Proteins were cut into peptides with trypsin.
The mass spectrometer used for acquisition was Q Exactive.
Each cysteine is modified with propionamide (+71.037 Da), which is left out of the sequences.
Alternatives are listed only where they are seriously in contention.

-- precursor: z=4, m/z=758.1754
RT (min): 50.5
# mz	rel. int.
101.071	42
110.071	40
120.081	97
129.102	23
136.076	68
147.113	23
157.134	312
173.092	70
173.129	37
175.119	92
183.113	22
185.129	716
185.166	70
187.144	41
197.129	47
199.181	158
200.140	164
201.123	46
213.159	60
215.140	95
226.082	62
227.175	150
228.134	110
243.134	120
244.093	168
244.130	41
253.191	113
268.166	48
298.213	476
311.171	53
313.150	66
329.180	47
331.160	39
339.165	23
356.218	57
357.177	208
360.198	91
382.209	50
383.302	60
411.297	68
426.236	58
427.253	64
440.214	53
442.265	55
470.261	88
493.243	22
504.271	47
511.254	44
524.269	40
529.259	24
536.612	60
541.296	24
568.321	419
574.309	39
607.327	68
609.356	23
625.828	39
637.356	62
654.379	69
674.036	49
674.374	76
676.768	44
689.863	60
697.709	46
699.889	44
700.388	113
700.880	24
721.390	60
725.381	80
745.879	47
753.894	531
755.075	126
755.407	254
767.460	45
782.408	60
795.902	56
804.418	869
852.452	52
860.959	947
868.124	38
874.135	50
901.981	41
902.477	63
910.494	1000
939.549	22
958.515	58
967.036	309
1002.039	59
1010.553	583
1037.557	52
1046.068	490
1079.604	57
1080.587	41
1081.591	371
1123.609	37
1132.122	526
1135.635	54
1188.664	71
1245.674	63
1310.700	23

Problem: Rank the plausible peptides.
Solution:
1. LALLENITAASIVITGAQDKPRPPAEGQR, probability 99%

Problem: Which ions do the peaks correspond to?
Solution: [(910.494, "y8"), (860.959, "y16++"), (804.418, "y15++"), (185.129, "b2"), (1010.553, "y19++"), (753.894, "y14++"), (1132.122, "y22++"), (1046.068, "y20++"), (298.213, "b3"), (568.321, "y10++"), (1081.591, "y21++"), (157.134, "a2"), (967.036, "y18++"), (755.407, "y22+++ isotope"), (357.177, "int. LEN"), (244.093, "int. EN"), (200.140, "int. NI-CO"), (199.181, "int. LL-CO"), (227.175, "int. LL"), (755.075, "y22+++"), (243.134, "int. LE"), (228.134, "int. NI"), (215.140, "int. IT"), (175.119, "y1"), (360.198, "y3"), (470.261, "int. LLEN"), (725.381, "y13++"), (674.374, "y19+++ isotope"), (1188.664, "y23++"), (185.166, "int. IV-CO"), (173.092, "int. TA"), (654.379, "b6"), (607.327, "y17+++"), (411.297, "b4"), (427.253, "int. ALLE"), (1245.674, "y24++"), (902.477, "y17-NH3++ isotope"), (637.356, "b6-NH3"), (226.082, "int. EN-H2O"), (213.159, "int. IV"), (689.863, "y12++"), (721.390, "y21+++"), (383.302, "a4"), (536.612, "y15+++"), (1002.039, "y19-NH3++"), (958.515, "y18-NH3++"), (356.218, "int. LLE"), (1079.604, "b11-H2O"), (795.902, "y15-NH3++"), (1135.635, "y10"), (311.171, "int. NIT-H2O"), (852.452, "y16-NH3++"), (1037.557, "y20-NH3++"), (674.036, "y19+++"), (329.180, "int. NIT"), (197.129, "int. IT-H2O"), (504.271, "y9++"), (201.123, "int. SI"), (697.709, "y20+++"), (767.460, "b7"), (101.071, "Imm-Q"), (901.981, "y17-NH3++"), (244.130, "int. DK"), (1080.587, "b11-NH3"), (187.144, "int. IT-CO"), (574.309, "y16+++"), (331.160, "int. TAAS"), (625.828, "y11++"), (1123.609, "y22-NH3++"), (173.129, "int. SI-CO"), (339.165, "int. LEN-H2O"), (183.113, "int. SI-H2O"), (939.549, "b9")]

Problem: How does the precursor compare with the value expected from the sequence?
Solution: Theoretical m/z 758.1740; mass error +1.8 ppm.

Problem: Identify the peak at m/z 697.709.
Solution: The annotation at m/z 697.709 is y20+++, which stands for the last 20 residues (ASIVITGAQDKPRPPAEGQR), charge 3+.

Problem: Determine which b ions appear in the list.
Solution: b2, b3, b4, b6, b7 and b9.